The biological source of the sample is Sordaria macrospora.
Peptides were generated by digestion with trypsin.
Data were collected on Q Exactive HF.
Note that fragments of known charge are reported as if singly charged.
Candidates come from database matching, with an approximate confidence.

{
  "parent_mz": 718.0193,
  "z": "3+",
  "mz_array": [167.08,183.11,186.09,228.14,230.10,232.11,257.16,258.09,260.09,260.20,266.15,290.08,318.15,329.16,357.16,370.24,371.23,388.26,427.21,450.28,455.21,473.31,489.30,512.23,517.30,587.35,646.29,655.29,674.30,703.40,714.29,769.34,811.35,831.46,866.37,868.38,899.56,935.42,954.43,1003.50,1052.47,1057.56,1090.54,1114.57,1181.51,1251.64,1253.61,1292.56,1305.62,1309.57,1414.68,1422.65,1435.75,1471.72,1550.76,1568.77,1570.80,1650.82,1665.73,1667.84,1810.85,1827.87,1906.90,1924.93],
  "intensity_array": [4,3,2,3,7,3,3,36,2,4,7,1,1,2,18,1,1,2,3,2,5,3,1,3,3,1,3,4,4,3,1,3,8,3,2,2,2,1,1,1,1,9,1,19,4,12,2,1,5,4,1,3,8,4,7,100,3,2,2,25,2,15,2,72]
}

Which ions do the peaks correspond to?
y2 +LK at 260.20, y3 +Q at 388.26, y4 +E at 517.30, y6 +SV at 703.40, y7 +Q at 831.46, y9 +PE at 1057.56, y10 +G at 1114.57, y11 +H at 1251.64, y13 +GY at 1471.72, y14 +P at 1568.77, y15 +V at 1667.84, y16 +C(cam) at 1827.87, y17 +P at 1924.93, b3 +AGV at 228.14, y3-H2O at 370.24, y3-NH3 at 371.23, y14-H2O at 1550.76, y15-NH3 at 1650.82, y16-NH3 at 1810.85, y17-H2O at 1906.90, y18-H2O++ at 1003.50, internal-PC(cam)-CO at 230.10, internal-PC(cam) at 258.09, internal-PGY at 318.15, internal-VPC(cam) at 357.16, internal-PGYH at 455.21, internal-PGYHG at 512.23, internal-PC(cam)VPGY at 674.30

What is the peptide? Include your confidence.
AGVPC(cam)VPGYHGPEQSVEQLK [secure]

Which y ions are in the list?
y2, y3, y4, y6, y7, y9, y10, y11, y13, y14, y15, y16 and y17.

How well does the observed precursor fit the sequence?
-2.7 ppm, based on a calculated m/z of 718.0212.

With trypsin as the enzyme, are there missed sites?
Count: 0.